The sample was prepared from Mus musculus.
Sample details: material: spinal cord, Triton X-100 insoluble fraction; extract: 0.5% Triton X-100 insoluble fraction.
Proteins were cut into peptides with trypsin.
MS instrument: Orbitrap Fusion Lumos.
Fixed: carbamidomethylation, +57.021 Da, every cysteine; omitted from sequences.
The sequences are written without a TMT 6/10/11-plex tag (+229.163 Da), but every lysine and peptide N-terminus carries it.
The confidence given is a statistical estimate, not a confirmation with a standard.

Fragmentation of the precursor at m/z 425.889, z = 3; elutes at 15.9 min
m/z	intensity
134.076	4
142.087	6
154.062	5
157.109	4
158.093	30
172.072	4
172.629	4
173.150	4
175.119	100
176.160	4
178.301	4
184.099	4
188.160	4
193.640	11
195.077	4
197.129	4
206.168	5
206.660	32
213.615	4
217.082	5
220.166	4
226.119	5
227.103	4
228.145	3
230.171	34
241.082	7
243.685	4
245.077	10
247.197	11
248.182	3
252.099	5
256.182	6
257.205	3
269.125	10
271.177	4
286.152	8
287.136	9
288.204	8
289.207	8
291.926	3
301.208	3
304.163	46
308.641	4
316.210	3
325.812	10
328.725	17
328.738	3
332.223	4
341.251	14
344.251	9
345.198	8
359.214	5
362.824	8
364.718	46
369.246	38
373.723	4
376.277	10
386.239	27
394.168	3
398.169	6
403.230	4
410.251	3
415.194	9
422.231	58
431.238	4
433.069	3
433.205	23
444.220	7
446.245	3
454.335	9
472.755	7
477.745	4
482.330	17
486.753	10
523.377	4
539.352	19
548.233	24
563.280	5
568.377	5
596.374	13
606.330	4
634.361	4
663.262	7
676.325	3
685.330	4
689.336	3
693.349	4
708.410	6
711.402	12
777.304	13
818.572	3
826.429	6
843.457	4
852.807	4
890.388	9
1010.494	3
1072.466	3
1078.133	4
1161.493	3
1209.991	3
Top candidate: RLGGDDEER
Certainty: 99%
Formula: C48[13C]4H87N16[15N]O20 | Calculated mass: 1274.6418 Da | Explained intensity: 53% | Bonds covered: 7 of 8 | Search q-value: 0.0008 | Protein: Eukaryotic translation initiation factor 3 subunit A (Eif3a, P23116) | Position in protein: 938-946 | Species: Mus musculus | Observed mass: 1274.645 Da
Ion assignments:
mz,ion
175.119,y(1)
304.163,y(2)
433.205,y(3)
548.233,y(4)
663.262,y(5)
777.304,y(7)
890.388,y(8)
193.640,b(1)++
364.718,b(5)++
843.457,b(6)
422.231,b(6)++
486.753,b(7)++
157.109,y(1)-H2O
158.093,y(1)-NH3
286.152,y(2)-H2O
287.136,y(2)-NH3
415.194,y(3)-H2O
482.330,b(2)-NH3
539.352,b(3)-NH3
596.374,b(4)-NH3
711.402,b(5)-NH3
826.429,b(6)-NH3
477.745,b(7)-H2O++
217.082,int. DE-CO
245.077,int. DE
230.171,intact tag